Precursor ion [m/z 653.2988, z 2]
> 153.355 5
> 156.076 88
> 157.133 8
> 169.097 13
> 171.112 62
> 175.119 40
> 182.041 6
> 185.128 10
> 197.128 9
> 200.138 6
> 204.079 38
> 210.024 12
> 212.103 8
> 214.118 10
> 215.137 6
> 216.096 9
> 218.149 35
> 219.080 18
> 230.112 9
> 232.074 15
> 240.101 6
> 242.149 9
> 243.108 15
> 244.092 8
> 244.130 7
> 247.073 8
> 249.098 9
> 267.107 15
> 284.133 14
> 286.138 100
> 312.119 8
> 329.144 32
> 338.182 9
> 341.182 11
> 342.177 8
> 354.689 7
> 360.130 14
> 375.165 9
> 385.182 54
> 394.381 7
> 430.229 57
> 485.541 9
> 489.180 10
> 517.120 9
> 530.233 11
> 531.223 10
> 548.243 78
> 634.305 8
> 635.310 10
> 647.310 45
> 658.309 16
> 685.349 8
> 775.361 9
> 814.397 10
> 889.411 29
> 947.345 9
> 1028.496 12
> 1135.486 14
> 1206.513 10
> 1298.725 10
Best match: VADMNQVYTQH (99%)
Mods: none
Chemical formula: C55H84N16O19S
Precursor error: +0.9 ppm
Bonds covered: 10 of 10
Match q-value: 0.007
Precursor neutral mass: 1304.583 Da
Cleavage: one end was not made by the enzyme
Order taken from the database: none
Peak annotations:
m/z 156.076: y1 +H
m/z 284.133: y2 +Q
m/z 385.182: y3 +T
m/z 548.243: y4 +Y
m/z 647.310: y5 +V
m/z 775.361: y6 +Q
m/z 889.411: y7 +N
m/z 1135.486: y9 +DM
m/z 1206.513: y10 +A
m/z 171.112: b2 +VA
m/z 286.138: b3 +D
m/z 531.223: b5 +MN
m/z 267.107: y2-NH3
m/z 530.233: y4-H2O
m/z 212.103: int(TQ-H2O)
m/z 219.080: int(DM-CO)
m/z 230.112: int(TQ)
m/z 243.108: int(NQ)
m/z 247.073: int(DM)
m/z 342.177: int(NQV)

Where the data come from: The digesting enzyme was trypsin. Recorded with HCD fragmentation (instrument: Q Exactive).